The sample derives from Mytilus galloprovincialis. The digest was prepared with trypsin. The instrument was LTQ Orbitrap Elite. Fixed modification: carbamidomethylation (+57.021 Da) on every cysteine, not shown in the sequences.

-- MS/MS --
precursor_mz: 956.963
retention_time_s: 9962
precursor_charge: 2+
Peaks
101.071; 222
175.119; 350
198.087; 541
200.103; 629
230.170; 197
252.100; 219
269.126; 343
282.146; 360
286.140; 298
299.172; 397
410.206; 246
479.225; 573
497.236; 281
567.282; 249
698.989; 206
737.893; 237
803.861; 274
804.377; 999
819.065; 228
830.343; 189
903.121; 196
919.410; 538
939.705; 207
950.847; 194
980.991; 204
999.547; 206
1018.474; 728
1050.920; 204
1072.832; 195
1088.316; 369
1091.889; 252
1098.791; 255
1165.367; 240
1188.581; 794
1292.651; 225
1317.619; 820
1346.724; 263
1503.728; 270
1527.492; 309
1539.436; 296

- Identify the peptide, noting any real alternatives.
    [Gln->pyro-Glu]-QVAQSVEGIVDAAQQACR (99%)

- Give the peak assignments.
  175.12	y1
804.38	y7
919.41	y8
1018.47	y9
1188.58	y11
1317.62	y12
1503.73	y14
282.15	b3
410.21	b4
497.24	b5
479.23	b5-H2O
200.10	int. AQ
286.14	int. VEG
299.17	int. VAQ
101.07	imm Q

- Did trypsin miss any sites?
  Missed cleavages: none.

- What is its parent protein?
  Talin (MGAL_10B081162, A0A8B6F0P5), residues 756 to 773.

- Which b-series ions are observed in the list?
  b3, b4 and b5.